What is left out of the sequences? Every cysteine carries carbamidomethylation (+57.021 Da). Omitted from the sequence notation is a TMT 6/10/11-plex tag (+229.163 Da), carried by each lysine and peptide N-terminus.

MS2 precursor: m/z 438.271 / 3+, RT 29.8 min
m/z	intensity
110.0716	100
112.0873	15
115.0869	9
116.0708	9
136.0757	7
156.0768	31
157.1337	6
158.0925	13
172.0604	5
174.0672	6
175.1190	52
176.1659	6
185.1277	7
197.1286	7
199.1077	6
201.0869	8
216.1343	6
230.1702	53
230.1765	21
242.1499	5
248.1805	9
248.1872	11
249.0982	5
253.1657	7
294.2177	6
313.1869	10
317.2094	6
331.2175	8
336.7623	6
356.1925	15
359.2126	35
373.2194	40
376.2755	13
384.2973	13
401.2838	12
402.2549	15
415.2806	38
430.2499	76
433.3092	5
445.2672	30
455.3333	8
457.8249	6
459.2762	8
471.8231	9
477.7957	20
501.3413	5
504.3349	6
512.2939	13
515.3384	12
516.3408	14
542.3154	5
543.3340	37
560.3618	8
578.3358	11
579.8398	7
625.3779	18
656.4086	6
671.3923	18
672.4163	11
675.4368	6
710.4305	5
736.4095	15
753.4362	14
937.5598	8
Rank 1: EALQLRPTR
P(correct): 0.90
Modifications: only the fixed ones
Molecular formula: C54[13C]4H102N17[15N]O16
Bonds covered: 6 of 8
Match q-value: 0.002
Observed mass: 1311.791 Da
Order not fixed by the main ion series: L5-R6, P7-T8
Matched peaks: y1+ = 175.1190; y3+ = 373.2194; y8++ = 477.7957; b1+ = 359.2126; b2+ = 430.2499; b3+ = 543.3340; b4+ = 671.3923; y1-NH3+ = 158.0925; y3-NH3+ = 356.1925; y4-NH3+ = 512.2939; y5-NH3+ = 625.3779; y6-NH3+ = 753.4362; y8-NH3+ = 937.5598; a1+ = 331.2175; a2+ = 402.2549; a3+ = 515.3384; internal AL-CO = 157.1337; internal AL = 185.1277; internal PT = 199.1077; internal LQ = 242.1499; internal ALQ = 313.1869; imm R-NH3 = 112.0873; whole tag = 230.1702

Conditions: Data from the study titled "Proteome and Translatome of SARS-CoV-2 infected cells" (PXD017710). Sample source (organism): Homo sapiens. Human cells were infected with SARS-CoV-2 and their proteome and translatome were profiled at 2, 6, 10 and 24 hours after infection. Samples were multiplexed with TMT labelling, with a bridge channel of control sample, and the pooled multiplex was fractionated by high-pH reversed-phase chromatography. Conditions of this sample: run type: fraction series; material: cells; fraction: 5. Cleavage enzyme: trypsin. MS2 spectra: HCD, acquired on Q Exactive HF.